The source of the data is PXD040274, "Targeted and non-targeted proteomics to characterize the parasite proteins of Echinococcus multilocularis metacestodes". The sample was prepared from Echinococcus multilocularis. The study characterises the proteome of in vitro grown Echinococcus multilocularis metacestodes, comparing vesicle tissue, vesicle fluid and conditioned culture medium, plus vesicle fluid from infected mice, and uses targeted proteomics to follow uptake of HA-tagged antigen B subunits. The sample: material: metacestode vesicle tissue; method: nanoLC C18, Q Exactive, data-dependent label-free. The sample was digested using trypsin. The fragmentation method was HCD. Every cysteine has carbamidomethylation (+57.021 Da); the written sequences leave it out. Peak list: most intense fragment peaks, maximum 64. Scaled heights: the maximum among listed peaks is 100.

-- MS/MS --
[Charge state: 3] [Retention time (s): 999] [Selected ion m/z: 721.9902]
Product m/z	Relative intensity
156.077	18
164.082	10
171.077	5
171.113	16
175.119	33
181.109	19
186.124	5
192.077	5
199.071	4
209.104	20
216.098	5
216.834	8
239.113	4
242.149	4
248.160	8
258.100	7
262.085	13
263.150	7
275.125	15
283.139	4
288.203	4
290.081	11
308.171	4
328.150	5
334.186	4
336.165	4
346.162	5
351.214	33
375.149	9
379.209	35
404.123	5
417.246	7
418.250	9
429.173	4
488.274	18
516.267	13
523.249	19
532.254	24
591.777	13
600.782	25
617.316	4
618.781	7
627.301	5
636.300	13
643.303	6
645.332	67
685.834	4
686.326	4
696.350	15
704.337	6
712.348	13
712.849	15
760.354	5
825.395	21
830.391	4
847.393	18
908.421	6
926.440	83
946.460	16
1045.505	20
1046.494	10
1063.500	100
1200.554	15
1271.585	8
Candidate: CENTNAEDGKVVSDPSGQTR
Reliability: 90%
Not ruled out: n/a
Mods: only the fixed ones; Formula: C84H138N28O37S; Backbone bonds with an ion: 7 of 19; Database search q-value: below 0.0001; Organism: Echinococcus multilocularis; Precursor neutral mass: 2162.949 Da; Residues the ladder does not order: C1-E2, T4-V11, P15-T19
Ions assigned: y6 645.332, y1 175.119, y8 847.393, y9 946.460, a2 262.085, b2 290.081, b3 404.123, y7 760.354
Probably mixed in: AVAHHTECTFIR/2 at m/z 721.35, with b2 171.113, b3 242.149, y2 288.203, b4 379.209, b5 516.267, b6 617.316, y5 696.350, y6 825.395, y7 926.440, y8 1063.500, y9 1200.554